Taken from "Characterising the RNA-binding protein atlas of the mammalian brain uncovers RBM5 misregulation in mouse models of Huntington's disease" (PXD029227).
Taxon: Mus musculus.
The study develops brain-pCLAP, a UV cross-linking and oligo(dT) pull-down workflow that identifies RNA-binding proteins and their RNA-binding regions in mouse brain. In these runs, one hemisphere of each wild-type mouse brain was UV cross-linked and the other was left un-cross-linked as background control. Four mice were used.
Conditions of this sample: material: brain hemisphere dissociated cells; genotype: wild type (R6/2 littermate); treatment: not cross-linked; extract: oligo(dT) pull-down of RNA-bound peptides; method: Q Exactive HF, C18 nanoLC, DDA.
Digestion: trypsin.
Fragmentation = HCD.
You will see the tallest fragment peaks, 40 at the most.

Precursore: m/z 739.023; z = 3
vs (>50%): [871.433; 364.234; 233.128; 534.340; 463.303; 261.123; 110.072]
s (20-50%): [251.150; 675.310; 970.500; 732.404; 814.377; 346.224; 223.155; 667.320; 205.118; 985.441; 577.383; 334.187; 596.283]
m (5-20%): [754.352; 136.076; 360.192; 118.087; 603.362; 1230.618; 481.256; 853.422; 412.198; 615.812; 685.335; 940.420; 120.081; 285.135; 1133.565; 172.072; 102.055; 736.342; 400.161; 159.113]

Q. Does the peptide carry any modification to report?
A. Yes. To report: trioxidation on C6.

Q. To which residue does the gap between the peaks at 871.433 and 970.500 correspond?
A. Peak-to-peak difference 99.067; matches valine (V), residue mass 99.068.

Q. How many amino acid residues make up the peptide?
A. 20 residues long.

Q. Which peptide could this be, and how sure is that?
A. HIIVAC[+47.9847]EGNPYVPVHFDASV, highly likely

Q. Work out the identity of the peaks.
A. 102.055 -> imm(E), 110.072 -> imm(H), 118.087 -> y1, 120.081 -> imm(F), 136.076 -> imm(Y), 172.072 -> internal GN, 205.118 -> y2, 223.155 -> a2, 233.128 -> internal PY-CO, 251.150 -> b2, 261.123 -> internal PY, 285.135 -> internal HF, 334.187 -> internal PVH, 346.224 -> b3-H2O, 360.192 -> internal PYV, 364.234 -> b3, 400.161 -> internal HFD, 463.303 -> b4, 481.256 -> internal PVHF, 534.340 -> b5, 596.283 -> internal PVHFD, 615.812 -> y11++, 667.320 -> b6-H2O, 675.310 -> y6, 685.335 -> b6, 814.377 -> b7, 853.422 -> y8-H2O, 871.433 -> y8, 970.500 -> y9, 985.441 -> b9, 1133.565 -> y10, 1230.618 -> y11

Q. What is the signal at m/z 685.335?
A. It is b6 at m/z 685.335: the first 6 residues (HIIVAC), charge 1+.

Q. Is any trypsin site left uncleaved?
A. No missed cleavages.